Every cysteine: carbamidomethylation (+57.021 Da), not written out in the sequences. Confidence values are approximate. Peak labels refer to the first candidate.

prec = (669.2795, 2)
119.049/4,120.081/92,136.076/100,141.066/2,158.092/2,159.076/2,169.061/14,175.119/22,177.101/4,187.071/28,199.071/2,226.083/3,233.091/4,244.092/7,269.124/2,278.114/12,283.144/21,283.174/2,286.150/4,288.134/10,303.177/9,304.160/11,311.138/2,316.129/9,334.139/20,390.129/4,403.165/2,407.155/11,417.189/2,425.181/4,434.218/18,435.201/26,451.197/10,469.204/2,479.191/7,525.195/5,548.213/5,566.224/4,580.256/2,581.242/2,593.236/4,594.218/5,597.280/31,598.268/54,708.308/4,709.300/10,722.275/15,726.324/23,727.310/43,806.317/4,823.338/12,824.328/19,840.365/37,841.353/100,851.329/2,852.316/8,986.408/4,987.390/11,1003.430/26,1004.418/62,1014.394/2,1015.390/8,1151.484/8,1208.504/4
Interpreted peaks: 175.119 [y(1) +R], 304.160 [y(2) +Q[Deamidated]], 435.201 [y(3) +M], 598.268 [y(4) +Y], 727.310 [y(5) +E], 841.353 [y(6) +N], 1004.418 [y(7) +Y], 1151.484 [y(8) +F], 1208.504 [y(9) +G], 187.071 [b(2) +EG], 334.139 [b(3) +F], 158.092 [y(1)-NH3], 286.150 [y(2)-H2O], 417.189 [y(3)-H2O], 580.256 [y(4)-H2O], 581.242 [y(4)-NH3], 709.300 [y(5)-H2O], 823.338 [y(6)-H2O], 824.328 [y(6)-NH3], 986.408 [y(7)-H2O], 987.390 [y(7)-NH3], 169.061 [b(2)-H2O], 316.129 [b(3)-H2O], 479.191 [b(4)-H2O], 593.236 [b(5)-H2O], 594.218 [b(5)-NH3], 722.275 [b(6)-H2O], 159.076 [a(2)], 226.083 [internal NE-H2O], 244.092 [internal NE], 278.114 [internal YN], 283.144 [internal FY-CO], 311.138 [internal FY], 407.155 [internal YNE], 425.181 [internal FYN], 120.081 [imm(F)], 136.076 [imm(Y)]
Peptide: EGFYNEYMQ[Deamidated]R (prob. 0.85) or EGFYN[Deamidated]EYMQR (prob. 0.15)
The peaks do not settle the modification site.
PTMs: deamidation on Q9
Elemental formula: C59H80N14O20S
Calculated mass: 1336.5394 Da
Precursor error: +3.8 ppm
Matched intensity: 77%
Bonds covered: 9 of 9
Neutral mass: 1336.544 Da

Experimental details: Sample species: Homo sapiens. Digestion: trypsin. Note that fragmentation was by HCD.